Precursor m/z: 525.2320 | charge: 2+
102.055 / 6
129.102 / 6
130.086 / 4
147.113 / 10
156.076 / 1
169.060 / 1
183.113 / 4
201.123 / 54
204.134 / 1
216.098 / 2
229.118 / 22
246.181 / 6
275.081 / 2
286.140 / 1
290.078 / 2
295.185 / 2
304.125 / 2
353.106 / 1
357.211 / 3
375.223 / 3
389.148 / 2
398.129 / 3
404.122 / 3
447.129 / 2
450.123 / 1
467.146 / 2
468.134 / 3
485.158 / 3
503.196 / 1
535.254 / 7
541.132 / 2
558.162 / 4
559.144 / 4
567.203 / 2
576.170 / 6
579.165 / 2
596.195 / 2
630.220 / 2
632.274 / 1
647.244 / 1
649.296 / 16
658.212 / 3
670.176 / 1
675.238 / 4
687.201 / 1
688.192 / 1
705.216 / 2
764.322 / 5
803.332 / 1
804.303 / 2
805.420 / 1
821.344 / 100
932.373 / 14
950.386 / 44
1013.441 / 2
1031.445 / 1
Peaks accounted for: 102.055: imm(E), 129.102: y1-H2O, 130.086: y1-NH3, 147.113: y1, 201.123: a2, 229.118: b2, 246.181: y2, 275.081: internal NC[+57.0215], 286.140: b3, 290.078: internal C[+57.0215]E, 357.211: y3-H2O, 375.223: y3, 389.148: internal C[+57.0215]EV, 404.122: internal NC[+57.0215]E, 447.129: internal GDNC[+57.0215], 535.254: y4, 632.274: y5-NH3, 647.244: a6, 649.296: y5, 658.212: b6-NH3, 675.238: b6, 764.322: y6, 803.332: y7-H2O, 821.344: y7, 932.373: y8-H2O, 950.386: y8
Putative peptide: VEGDNC[+57.0215]EVK
Confidence in the match: confident
PTMs: carbamidomethylation on C6 | Formula: C41H68N12O18S | Monoisotopic mass: 1048.4495 Da | Measured neutral mass: 1048.449 Da | Residues whose order the peaks leave open: none

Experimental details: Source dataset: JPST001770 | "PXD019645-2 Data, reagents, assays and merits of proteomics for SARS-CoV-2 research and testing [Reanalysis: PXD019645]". The peptides result from digestion with trypsin. What were the spectra measured on? Orbitrap Fusion Lumos.